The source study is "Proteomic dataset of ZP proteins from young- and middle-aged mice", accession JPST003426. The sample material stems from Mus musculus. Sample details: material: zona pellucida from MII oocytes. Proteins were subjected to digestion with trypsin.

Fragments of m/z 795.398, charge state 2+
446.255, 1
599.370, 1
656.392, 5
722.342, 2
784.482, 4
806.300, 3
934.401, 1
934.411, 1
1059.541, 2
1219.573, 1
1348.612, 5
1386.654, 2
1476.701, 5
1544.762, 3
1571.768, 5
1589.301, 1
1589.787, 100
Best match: LKEC(cam)C(cam)DKPLLE(cam)K
Est. probability: 65%
Runners-up: LKEC(cam)C(cam)DKPLLEK(cam), 5%
Labelled peaks (best match):
446.255,y3
656.392,y5
722.342,b11^2+
784.482,y6
806.300,b6
934.411,b7
1059.541,y8
1219.573,y9
1348.612,y10
1476.701,y11
1589.787,precursor